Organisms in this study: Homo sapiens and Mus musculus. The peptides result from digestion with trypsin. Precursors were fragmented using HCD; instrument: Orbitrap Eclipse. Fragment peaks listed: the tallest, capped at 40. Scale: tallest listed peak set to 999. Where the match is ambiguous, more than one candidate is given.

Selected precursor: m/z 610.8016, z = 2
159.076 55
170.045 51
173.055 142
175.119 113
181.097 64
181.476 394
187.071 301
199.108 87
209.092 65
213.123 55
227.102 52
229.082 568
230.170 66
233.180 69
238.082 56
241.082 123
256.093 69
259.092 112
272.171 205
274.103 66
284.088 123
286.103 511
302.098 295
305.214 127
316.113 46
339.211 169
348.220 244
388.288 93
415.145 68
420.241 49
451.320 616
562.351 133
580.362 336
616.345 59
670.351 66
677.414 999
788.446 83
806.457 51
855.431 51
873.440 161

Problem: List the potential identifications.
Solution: (ac)-ADGEEPEK(tmtpro)
Confidence: very high, 99%

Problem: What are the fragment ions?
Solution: 451.320 [y1 +K(tmtpro)]; 580.362 [y2 +E]; 677.414 [y3 +P]; 806.457 [y4 +E]; 229.082 [b2 +(ac)-AD]; 286.103 [b3 +G]; 415.145 [b4 +E]; 562.351 [y2-H2O]; 788.446 [y4-H2O]; 159.076 [internal-GE-CO]; 173.055 [internal-DG]; 187.071 [internal-GE]; 199.108 [internal-EP-CO]; 209.092 [internal-EP-H2O]; 227.102 [internal-EP]; 241.082 [internal-EE-H2O]; 259.092 [internal-EE]; 284.088 [internal-DGE-H2O]; 302.098 [internal-DGE]; 316.113 [internal-GEE]; 305.214 [cleaved tag]

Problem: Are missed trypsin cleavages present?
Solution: No missed sites.

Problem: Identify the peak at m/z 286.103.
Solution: Ion: b3. m/z: 286.103. Corresponds to the first 3 residues (ADG), charge 1+.

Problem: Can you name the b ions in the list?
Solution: b2, b3 and b4.